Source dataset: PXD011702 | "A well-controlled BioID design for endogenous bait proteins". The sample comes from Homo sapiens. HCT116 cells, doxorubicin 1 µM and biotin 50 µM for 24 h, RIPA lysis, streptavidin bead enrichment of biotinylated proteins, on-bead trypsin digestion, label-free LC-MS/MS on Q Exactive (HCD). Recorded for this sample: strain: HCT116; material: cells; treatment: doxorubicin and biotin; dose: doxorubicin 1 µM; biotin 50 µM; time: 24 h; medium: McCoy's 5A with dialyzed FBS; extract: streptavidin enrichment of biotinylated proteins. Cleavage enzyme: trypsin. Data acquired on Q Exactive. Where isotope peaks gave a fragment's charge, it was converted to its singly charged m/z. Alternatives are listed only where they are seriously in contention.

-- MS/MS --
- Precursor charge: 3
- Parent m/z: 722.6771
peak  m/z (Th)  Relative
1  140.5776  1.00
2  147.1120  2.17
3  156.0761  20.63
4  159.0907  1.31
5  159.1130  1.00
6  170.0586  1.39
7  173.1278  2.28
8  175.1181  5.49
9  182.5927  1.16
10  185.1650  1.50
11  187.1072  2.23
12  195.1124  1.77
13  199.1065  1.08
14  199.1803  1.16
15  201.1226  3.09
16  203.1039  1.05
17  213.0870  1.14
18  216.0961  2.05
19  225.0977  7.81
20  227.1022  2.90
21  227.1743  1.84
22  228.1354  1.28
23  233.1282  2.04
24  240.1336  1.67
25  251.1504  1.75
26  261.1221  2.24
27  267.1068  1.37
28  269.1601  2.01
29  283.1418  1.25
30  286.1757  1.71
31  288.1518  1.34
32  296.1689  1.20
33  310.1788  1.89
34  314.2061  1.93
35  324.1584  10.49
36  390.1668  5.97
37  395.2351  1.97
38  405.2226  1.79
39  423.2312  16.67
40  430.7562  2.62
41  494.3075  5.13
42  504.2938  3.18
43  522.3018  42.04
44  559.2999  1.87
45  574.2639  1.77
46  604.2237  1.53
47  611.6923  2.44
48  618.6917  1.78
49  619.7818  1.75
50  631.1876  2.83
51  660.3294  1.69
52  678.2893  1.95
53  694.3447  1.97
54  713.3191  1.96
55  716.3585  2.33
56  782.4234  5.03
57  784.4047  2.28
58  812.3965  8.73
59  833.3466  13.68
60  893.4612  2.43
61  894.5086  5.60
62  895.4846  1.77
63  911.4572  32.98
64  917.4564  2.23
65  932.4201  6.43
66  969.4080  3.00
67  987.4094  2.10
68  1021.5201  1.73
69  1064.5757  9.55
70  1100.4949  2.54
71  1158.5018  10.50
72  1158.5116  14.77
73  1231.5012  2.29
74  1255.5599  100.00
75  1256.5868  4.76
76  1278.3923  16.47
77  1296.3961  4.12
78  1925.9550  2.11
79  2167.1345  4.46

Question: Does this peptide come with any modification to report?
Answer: No modifications to list.

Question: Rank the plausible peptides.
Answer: HSVVVPYEPPEVGSDCTTIH
How sure: confident, 99%

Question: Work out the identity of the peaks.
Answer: y1+ at 156.0761, int. SV-CO at 159.1130, int. SV at 187.1072, int. PP at 195.1124, int. EP-CO at 199.1065, int. TT at 203.1039, b2+ at 225.0977, int. EP at 227.1022, int. PY-CO at 233.1282, y2-H2O+ at 251.1504, int. PY at 261.1221, y2+ at 269.1601, int. SVV at 286.1757, a3+ at 296.1689, b6++ at 310.1788, int. PYE at 390.1668, b4-H2O+ at 405.2226, b4+ at 423.2312, a5+ at 494.3075, b5-H2O+ at 504.2938, b5+ at 522.3018, y5+ at 574.2639, b7+ at 782.4234, y8+ at 833.3466, b8-H2O+ at 893.4612, b8+ at 911.4572, y9+ at 932.4201, y11+ at 1158.5116, y12+ at 1255.5599

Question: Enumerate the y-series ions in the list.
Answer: y1, y2, y5, y8, y9, y11 and y12.

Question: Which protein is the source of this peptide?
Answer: Cellular tumor antigen p53 (TP53, P04637), residues 214 to 233.

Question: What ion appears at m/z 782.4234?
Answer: The ion at m/z 782.4234 is b7+, corresponding to the first 7 residues (HSVVVPY), charge 1+.

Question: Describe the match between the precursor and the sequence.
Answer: Computed m/z 722.6772, giving -0.2 ppm error.